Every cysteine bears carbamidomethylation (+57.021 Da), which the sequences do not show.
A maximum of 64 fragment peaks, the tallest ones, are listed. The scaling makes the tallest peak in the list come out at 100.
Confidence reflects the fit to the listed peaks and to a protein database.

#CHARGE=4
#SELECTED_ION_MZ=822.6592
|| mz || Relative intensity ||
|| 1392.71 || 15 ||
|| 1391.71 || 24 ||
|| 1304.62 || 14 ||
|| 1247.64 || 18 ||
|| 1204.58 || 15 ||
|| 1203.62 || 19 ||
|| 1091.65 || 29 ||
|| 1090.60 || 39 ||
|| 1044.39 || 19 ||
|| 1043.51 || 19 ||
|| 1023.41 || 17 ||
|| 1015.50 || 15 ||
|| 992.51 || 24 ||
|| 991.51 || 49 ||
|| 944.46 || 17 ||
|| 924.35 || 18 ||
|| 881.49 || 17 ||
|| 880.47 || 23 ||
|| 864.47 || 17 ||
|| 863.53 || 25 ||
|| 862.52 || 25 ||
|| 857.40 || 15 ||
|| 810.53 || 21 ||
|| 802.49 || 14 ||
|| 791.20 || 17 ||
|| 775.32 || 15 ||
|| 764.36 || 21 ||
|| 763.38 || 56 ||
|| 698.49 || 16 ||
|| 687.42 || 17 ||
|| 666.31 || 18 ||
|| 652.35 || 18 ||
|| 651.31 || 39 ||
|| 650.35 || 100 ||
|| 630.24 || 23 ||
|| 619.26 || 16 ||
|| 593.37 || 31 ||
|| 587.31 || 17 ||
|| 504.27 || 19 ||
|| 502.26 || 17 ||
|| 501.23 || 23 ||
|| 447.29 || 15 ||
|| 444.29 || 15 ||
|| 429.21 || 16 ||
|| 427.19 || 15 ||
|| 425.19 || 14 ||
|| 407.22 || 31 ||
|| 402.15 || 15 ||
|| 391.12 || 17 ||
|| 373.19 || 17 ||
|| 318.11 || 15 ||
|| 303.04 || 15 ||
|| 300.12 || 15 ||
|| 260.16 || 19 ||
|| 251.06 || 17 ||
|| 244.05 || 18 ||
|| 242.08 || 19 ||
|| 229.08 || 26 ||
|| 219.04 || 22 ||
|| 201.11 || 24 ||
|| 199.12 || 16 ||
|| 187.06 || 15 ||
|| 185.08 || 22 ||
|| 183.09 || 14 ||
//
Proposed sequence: unassigned
Neutral mass: 3286.608 Da

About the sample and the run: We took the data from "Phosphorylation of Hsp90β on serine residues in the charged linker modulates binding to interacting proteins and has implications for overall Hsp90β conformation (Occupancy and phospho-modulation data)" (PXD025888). The sample comes from Homo sapiens. Data were collected on Orbitrap Fusion. Low-resolution MS/MS; allow 0.5 m/z on fragment masses.